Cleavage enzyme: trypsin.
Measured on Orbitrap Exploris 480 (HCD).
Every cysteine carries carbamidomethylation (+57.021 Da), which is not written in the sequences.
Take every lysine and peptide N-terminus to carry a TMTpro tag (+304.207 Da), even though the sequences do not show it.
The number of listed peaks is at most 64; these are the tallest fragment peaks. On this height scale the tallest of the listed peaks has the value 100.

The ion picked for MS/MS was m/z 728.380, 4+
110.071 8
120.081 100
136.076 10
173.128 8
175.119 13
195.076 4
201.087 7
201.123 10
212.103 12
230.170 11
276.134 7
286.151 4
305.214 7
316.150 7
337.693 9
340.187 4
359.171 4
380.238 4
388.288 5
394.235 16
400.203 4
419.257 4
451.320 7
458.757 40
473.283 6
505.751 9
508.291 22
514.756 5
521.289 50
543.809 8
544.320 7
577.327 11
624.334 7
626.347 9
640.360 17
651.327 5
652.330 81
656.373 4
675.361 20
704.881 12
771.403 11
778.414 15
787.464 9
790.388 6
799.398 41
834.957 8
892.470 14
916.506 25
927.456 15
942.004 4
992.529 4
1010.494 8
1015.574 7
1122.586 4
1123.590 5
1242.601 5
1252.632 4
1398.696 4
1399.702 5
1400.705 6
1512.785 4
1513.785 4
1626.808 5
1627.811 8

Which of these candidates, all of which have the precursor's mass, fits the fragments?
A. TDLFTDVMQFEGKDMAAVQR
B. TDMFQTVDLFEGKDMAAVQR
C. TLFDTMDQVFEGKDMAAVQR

Final answer: B, TDMFQTVDLFEGKDMAAVQR.

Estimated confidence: 99%
Fragment ions: Imm-F at 120.081 | b3 at 652.330 | b2 at 521.289 | b4 at 799.398 | y6 at 675.361 | y9++ at 640.360 | y11++ at 778.414 | b5 at 927.456 | y13++ at 892.470 | y1 at 175.119 | y10++ at 704.881 | a4 at 771.403 | int. TV at 201.123 | b6-H2O at 1010.494 | y12++ at 834.957 | int. TV-CO at 173.128 | int. TVD at 316.150 | y5 at 544.320 | int. FQ at 276.134 | whole tag at 305.214 | a3 at 624.334 | y7 at 790.388 | y4 at 473.283 | b8 at 1242.601 | y14++ at 942.004 | y15++ at 992.529 | y2-NH3 at 286.151